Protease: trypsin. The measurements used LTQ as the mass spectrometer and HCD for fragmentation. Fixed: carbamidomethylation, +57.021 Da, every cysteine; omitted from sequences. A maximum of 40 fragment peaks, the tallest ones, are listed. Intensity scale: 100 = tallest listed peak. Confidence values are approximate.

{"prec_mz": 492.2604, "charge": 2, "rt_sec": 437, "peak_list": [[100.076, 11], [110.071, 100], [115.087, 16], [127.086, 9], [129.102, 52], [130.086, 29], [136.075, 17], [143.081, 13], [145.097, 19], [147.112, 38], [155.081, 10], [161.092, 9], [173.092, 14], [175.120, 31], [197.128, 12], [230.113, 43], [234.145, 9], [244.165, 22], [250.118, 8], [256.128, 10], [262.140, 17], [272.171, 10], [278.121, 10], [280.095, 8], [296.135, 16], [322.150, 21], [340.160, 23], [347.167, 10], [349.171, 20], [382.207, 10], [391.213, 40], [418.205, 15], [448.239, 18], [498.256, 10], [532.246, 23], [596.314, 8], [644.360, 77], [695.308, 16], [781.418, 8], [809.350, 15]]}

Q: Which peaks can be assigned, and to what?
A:
mz,ion
147.112,y1
262.140,y2
349.171,y3
448.239,y4
644.360,y6
781.418,y7
391.213,y7 2+
340.160,b3
129.102,y1-H2O
130.086,y1-NH3
382.207,y7-H2O 2+
322.150,b3-H2O
197.128,int. PV
498.256,int. PVVSD
110.071,imm. H

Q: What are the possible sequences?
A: TTHPVVSDK
Posterior probability: 99%
Other candidates: none close

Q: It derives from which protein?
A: Protein DJ-1 homolog A (DJ1A, Q9FPF0), residues 332 to 340; the same sequence is also encoded elsewhere (other genes: 1).